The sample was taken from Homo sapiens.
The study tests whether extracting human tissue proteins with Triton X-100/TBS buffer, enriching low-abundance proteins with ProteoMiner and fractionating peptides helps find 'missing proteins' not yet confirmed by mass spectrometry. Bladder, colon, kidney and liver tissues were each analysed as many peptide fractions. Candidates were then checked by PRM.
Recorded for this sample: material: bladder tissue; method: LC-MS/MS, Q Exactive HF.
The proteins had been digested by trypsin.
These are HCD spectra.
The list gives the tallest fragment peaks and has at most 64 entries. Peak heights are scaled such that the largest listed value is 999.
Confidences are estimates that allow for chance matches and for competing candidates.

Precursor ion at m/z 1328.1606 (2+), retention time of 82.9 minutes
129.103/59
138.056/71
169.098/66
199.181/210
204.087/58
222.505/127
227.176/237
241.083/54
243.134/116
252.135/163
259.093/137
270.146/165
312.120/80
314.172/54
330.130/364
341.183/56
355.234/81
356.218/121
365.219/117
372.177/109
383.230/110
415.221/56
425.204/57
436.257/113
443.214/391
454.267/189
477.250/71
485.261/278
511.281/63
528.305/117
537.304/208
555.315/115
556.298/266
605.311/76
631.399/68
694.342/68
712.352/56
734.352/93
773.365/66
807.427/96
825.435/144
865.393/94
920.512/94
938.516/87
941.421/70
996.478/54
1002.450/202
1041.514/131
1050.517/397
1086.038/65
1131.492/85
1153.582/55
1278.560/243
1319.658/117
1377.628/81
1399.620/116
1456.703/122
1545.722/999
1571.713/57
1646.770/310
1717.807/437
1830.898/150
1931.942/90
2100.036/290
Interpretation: IIEEAPATIATPAVFEHMEQC[Carbamidomethyl]AVK
Conf.: 99%
Also possible: nothing close
Modified residues: carbamidomethylation on C21 | Molecular formula: C117H187N29O37S2 | Theoretical neutral mass: 2654.3084 Da | Precursor error: -0.7 ppm | Explained intensity: 82% | Bonds covered: 17 of 23 | Protein match: Acetyl-CoA carboxylase 1 (ACACA, Q13085) | Order not fixed by the main ion series: P6-A7, P12-A13, C21-K24
Fragment annotation:
129.103/59 [y1-18]
138.056/71 [?]
169.098/66 [internal AP]
199.181/210 [a2]
204.087/58 [?]
222.505/127 [?]
227.176/237 [b2]
241.083/54 [internal EE-18]
243.134/116 [internal IE]
252.135/163 [internal PAT-18]
259.093/137 [internal EE]
270.146/165 [internal PAT]
312.120/80 [internal EEA-18]
314.172/54 [?]
330.130/364 [internal EEA]
341.183/56 [internal APAT]
355.234/81 [?]
356.218/121 [b3]
365.219/117 [?]
372.177/109 [internal IEE]
383.230/110 [internal PATI]
415.221/56 [?]
425.204/57 [?]
436.257/113 [?]
443.214/391 [internal IEEA]
454.267/189 [internal PATIA]
477.250/71 [y4]
485.261/278 [b4]
511.281/63 [?]
528.305/117 [a5]
537.304/208 [?]
555.315/115 [internal PATIAT]
556.298/266 [b5]
605.311/76 [y5]
631.399/68 [?]
694.342/68 [?]
712.352/56 [?]
734.352/93 [y6]
773.365/66 [y13^2+]
807.427/96 [b8-18]
825.435/144 [b8]
865.393/94 [y7]
920.512/94 [b9-18]
938.516/87 [b9]
941.421/70 [?]
996.478/54 [?]
1002.450/202 [y8]
1041.514/131 [y19-18^2+]
1050.517/397 [y19^2+]
1086.038/65 [y20^2+]
1131.492/85 [y9]
1153.582/55 [?]
1278.560/243 [y10]
1319.658/117 [prec-17^2+]
1377.628/81 [y11]
1399.620/116 [?]
1456.703/122 [?]
1545.722/999 [y13]
1571.713/57 [?]
1646.770/310 [y14]
1717.807/437 [y15]
1830.898/150 [y16]
1931.942/90 [y17]
2100.036/290 [y19]